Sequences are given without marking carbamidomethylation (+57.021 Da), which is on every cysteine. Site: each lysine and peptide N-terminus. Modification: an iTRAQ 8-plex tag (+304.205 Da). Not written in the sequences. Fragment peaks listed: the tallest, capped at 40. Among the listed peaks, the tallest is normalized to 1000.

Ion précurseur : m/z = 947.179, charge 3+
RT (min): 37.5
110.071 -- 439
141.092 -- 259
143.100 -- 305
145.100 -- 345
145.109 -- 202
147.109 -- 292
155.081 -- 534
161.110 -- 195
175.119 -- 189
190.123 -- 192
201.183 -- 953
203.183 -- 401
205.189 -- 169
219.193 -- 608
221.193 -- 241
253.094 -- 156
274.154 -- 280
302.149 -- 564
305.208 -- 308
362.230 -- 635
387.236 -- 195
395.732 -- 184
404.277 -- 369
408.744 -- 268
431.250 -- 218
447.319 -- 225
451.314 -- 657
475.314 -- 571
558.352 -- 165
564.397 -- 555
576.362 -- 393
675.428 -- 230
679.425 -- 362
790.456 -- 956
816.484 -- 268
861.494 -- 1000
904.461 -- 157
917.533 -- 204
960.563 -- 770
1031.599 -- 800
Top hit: GITVN(deam)AVAPGFIETDMTHDLK isolated at M+1 - strong, 90%
Molecular formula: C112[13C]14H204N30[15N]2O39S; Calculated monoisotopic mass: 2837.5095 Da; Precursor neutral mass: 2838.515 Da (M+1 peak)
Peak assignments: 110.071 [H immonium] | 155.081 [PG internal] | 253.094 [HD internal] | 302.149 [PGF internal] | 305.208 [tag ion] | 362.230 [b1] | 408.744 [y4++] | 447.319 [a2] | 451.314 [y1] | 475.314 [b2] | 558.352 [b3-H2O] | 564.397 [y2] | 576.362 [b3] | 675.428 [b4] | 679.425 [y3] | 790.456 [b5] | 816.484 [y4] | 861.494 [b6] | 904.461 [y13++] | 917.533 [y5] | 960.563 [b7] | 1031.599 [b8]

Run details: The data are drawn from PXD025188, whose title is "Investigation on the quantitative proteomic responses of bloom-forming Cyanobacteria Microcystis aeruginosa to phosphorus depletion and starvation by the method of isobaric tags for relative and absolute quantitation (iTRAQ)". The sample derives from Microcystis aeruginosa. Sample conditions: strain: FACHB-905; material: cells; medium: BG-11 with varied phosphorus; time: 7 days; mixed conditions: phosphorus 5.4 mg/L (2 replicates), 0.054 mg/L (3 replicates), 0 mg/L (3 replicates); fraction: SCX fraction 9. The proteins had been digested by trypsin. Tandem mass spectra were obtained on Q Exactive HF by means of HCD fragmentation.